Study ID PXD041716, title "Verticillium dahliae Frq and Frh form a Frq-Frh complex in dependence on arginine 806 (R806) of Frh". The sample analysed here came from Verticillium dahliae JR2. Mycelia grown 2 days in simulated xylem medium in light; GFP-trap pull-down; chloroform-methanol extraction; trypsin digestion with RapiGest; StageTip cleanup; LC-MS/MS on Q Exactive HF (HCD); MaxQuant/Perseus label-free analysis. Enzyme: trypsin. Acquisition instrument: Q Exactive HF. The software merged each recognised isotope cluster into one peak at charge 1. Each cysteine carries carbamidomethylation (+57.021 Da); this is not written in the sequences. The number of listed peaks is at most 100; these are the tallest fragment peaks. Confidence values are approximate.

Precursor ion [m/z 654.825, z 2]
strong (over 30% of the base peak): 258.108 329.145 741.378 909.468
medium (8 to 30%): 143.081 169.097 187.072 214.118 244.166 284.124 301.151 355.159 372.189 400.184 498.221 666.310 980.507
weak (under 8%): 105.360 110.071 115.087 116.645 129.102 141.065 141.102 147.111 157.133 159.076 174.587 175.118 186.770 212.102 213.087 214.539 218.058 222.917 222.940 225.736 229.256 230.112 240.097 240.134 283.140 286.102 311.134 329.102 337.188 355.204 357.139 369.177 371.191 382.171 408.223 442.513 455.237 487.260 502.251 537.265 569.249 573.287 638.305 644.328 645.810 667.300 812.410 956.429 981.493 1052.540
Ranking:
1. ADAAAPAPAAEEPK (very high)
Modified residues: none | Elemental formula: C56H89N15O21 | Intensity explained: 81% | Protein: 14-3-3 domain-containing protein (BJF96_g7438, A0A2J8BWQ1) | Protein positions: 260-273 | Residues the ladder does not order: A1-D2
Annotated peaks:
147.111,y1
244.166,y2
502.251,y4
573.287,y5
644.328,y6
741.378,y7
371.191,y7 2+
812.410,y8
909.468,y9
455.237,y9 2+
980.507,y10
187.072,b2
258.108,b3
329.145,b4
400.184,b5
129.102,y1-H2O
240.097,b3-H2O
311.134,b4-H2O
382.171,b5-H2O
159.076,a2
230.112,a3
301.151,a4
372.189,a5
115.087,internal-AA-CO
141.102,internal-AP-CO
143.081,internal-AA
169.097,internal-AP
214.118,internal-AAA
240.134,internal-AAP
337.188,internal-APAP
369.177,internal-PAAE
408.223,internal-PAPAA
498.221,internal-PAAEE
537.265,internal-PAPAAE